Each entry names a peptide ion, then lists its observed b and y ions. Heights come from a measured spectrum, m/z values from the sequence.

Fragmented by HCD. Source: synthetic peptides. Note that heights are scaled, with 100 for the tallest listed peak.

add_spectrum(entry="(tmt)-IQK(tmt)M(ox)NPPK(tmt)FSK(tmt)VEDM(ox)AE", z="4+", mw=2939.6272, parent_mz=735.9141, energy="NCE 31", mz_values=np.array([148.060,219.098,343.254,366.133,414.789,471.313,488.307,545.328,547.676,593.855,596.698,618.002,625.709,744.795,777.818,820.832,824.115,866.801,877.974,908.186,926.500,983.521,1057.039]), intensity_values=np.array([12,8,31,8,34,9,20,100,14,15,14,19,8,8,5,6,9,14,12,85,34,8,4]), ion=["y1","y2","b1","y3","b3++","b2","b4++","b5++","b8+++","b6++","b9+++","y12+++","b10+++","b11+++","b12+++","b13+++","y15+++","y16+++","y11++","b15+++","y12++","y13++","y14++"])

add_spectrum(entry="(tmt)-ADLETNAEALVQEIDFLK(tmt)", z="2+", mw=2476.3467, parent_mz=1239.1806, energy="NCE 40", mz_values=np.array([301.207,376.276,416.234,489.360,529.318,636.428,658.361,751.455,759.409,864.539,873.452,944.489,993.582,1073.531,1121.640,1144.568,1220.709,1257.652,1333.793,1356.721,1404.830,1484.779,1533.873,1604.910,1613.822,1718.953,1726.906,1820.000,1841.933,1949.043,1989.001]), intensity_values=np.array([17,67,100,27,29,72,57,28,24,19,41,31,14,56,18,58,15,38,8,17,8,5,4,3,6,2,1,3,4,1,1]), ion=["b1","y1","b2","y2","b3","y3","b4","y4","b5","y5","b6","b7","y6","b8","y7","b9","y8","b10","y9","b11","y10","b12","y11","y12","b13","y13","b14","y14","b15","y15","b16"])

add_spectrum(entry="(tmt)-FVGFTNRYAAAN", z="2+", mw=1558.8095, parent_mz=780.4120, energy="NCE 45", mz_values=np.array([133.061,204.098,377.239,390.193,476.307,526.298,533.328,643.348,665.337,680.397,779.379,781.445,895.488,1084.517,1183.585]), intensity_values=np.array([26,10,100,1,37,7,60,2,4,36,2,12,9,2,1]), ion=["y1","y2","b1","y7++","b2","b7++","b3","b9++","y6","b4","y7","b5","b6","y10","y11"])

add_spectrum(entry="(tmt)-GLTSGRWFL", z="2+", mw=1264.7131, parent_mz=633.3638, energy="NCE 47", mz_values=np.array([132.102,279.170,287.192,400.276,401.243,465.250,501.323,588.355,621.351,645.377,678.372,765.404,866.452,979.536]), intensity_values=np.array([14,30,94,100,67,4,86,53,8,63,9,9,13,9]), ion=["y1","y2","b1","b2","b6++","y3","b3","b4","y4","b5","y5","y6","y7","y8"])

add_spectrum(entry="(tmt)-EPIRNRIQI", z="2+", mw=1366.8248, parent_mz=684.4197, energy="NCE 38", mz_values=np.array([260.160,359.213,456.266,498.301,505.317,529.346,554.843,569.350,618.872,643.389,725.451,839.494,1009.627]), intensity_values=np.array([4,90,4,43,100,7,17,14,39,12,6,6,23]), ion=["y2","b1","b2","b6++","y8++","y4","b7++","b3","b8++","y5","b4","b5","y8"])

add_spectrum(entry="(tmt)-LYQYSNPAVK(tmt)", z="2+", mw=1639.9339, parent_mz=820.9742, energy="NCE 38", mz_values=np.array([343.254,376.276,475.344,506.318,546.381,634.376,643.434,757.477,797.440,844.509,884.472,998.514,1007.572,1095.567,1135.631,1166.604,1265.673,1298.694]), intensity_values=np.array([96,100,40,51,8,58,99,14,23,20,18,34,13,3,5,10,6,6]), ion=["b1","y1","y2","b2","y3","b3","y4","y5","b4","y6","b5","b6","y7","b7","y8","b8","b9","y9"])

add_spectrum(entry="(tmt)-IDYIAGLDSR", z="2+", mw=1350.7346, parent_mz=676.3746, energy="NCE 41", mz_values=np.array([175.119,262.151,343.254,377.178,458.281,547.283,618.321,621.345,731.405,734.429,805.466,862.487,894.468,975.571,1009.495,1090.598]), intensity_values=np.array([17,100,11,2,46,3,5,30,3,15,9,12,17,2,6,6]), ion=["y1","y2","b1","y3","b2","y5","y6","b3","y7","b4","b5","b6","y8","b7","y9","b8"])

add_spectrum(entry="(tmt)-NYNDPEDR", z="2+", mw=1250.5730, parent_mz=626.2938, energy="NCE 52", mz_values=np.array([175.119,290.146,344.213,419.188,507.276,516.241,621.319,736.346]), intensity_values=np.array([100,49,41,2,12,53,9,13]), ion=["y1","y2","b1","y3","b2","y4","b3","b4"])

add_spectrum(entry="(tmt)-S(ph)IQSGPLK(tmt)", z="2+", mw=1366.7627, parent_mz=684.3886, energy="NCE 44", mz_values=np.array([376.276,397.169,486.308,489.360,586.413,643.434,730.466,858.525,971.609]), intensity_values=np.array([100,28,6,12,52,56,58,14,8]), ion=["y1","b1","y7++","y2","y3","y4","y5","y6","y7"])

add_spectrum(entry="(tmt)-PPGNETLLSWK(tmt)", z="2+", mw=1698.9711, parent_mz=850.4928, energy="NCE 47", mz_values=np.array([327.223,376.276,481.297,562.355,595.340,649.387,724.383,762.471,825.430,875.555,938.514,976.603,1051.599,1373.763]), intensity_values=np.array([19,100,17,48,24,59,50,28,45,7,24,7,7,5]), ion=["b1","y1","b3","y2","b4","y3","b5","y4","b6","y5","b7","y6","b8","y10"])

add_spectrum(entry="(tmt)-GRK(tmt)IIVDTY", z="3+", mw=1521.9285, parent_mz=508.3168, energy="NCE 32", mz_values=np.array([182.081,283.129,457.321,513.863,563.397,620.911,671.435]), intensity_values=np.array([32,13,3,16,13,100,16]), ion=["y1","y2","b4++","b5++","b6++","b7++","b8++"])